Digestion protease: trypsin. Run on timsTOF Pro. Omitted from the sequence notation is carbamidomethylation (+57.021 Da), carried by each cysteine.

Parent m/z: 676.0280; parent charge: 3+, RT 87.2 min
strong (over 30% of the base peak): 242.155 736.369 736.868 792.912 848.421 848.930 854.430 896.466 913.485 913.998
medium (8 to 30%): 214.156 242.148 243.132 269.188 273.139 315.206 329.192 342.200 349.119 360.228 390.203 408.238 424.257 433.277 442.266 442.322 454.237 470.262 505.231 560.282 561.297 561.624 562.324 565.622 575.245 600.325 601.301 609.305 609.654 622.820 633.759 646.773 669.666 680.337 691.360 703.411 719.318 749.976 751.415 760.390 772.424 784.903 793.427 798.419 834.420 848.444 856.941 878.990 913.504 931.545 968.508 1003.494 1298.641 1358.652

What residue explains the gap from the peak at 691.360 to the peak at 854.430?
Spacing 163.070 -> tyrosine (Y), residue mass 163.063.

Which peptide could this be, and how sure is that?
SLLQILDFELYEHIHR
Assignment confidence: 0.99
Close rivals: -

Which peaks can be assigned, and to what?
792.912 y12++ | 736.868 y11++ 13C | 736.369 y11++ | 854.430 y6+ | 913.485 y14++ | 848.930 y13-NH3++ 13C | 848.421 y13-NH3++ | 856.941 y13++ | 562.324 y4+ | 424.257 b4-H2O+ | 442.266 b4+ | 691.360 y5+ | 342.200 internal-ILD | 505.231 internal-LDFE | 1358.652 y10+ | 470.262 internal-QILD | 408.238 y3-NH3+ | 913.504 b8-NH3+ | 390.203 internal-FEL

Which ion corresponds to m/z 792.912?
m/z 792.912 is y12++: the last 12 residues (ILDFELYEHIHR), charge 2+.

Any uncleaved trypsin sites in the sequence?
None present.